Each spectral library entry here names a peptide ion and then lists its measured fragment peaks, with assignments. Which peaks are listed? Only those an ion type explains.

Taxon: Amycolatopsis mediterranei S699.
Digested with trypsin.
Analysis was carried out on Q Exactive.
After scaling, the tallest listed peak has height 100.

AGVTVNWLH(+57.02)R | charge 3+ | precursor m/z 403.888
86.097:24.7 = imm. L/I
101.071:23.7 = a2
129.066:20.8 = b2
129.102:39.3 = internal-GV-CO
157.097:11.9 = internal-GV
159.092:8.1 = imm. W
173.128:96.2 = internal-VT-CO
175.119:34.1 = y1
183.112:12.0 = internal-VT-H2O
201.123:27.6 = internal-VT
240.134:12.9 = internal-GVT-H2O
258.145:10.5 = internal-GVT
315.166:9.2 = internal-TVN
369.198:37.5 = y2
391.705:25.4 = y5²⁺
441.240:19.7 = y6²⁺
482.282:39.6 = y3
491.765:31.8 = y7²⁺
668.362:41.2 = y4
765.377:14.9 = y5-NH3
782.405:100.0 = y5
881.474:20.1 = y6
982.519:17.7 = y7
Certainty: 90%

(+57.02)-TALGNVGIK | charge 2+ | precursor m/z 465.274
72.081:11.5 = imm. V
74.061:5.3 = imm. T
84.081:5.2 = imm. K-NH3
86.097:38.2 = imm. L/I
129.102:14.1 = y1-H2O
130.086:4.9 = y1-NH3
131.081:55.1 = a1
147.112:11.8 = y1
157.097:30.7 = internal-VG
202.118:97.5 = a2
212.102:13.1 = b2-H2O
230.113:47.4 = b2
260.196:5.2 = y2
285.158:8.2 = internal-LGN
317.218:25.3 = y3
328.161:6.7 = internal-GNVG
416.286:10.0 = y4
530.327:7.6 = y5
587.350:62.9 = y6
700.435:100.0 = y7
771.471:29.9 = y8
Certainty: 85%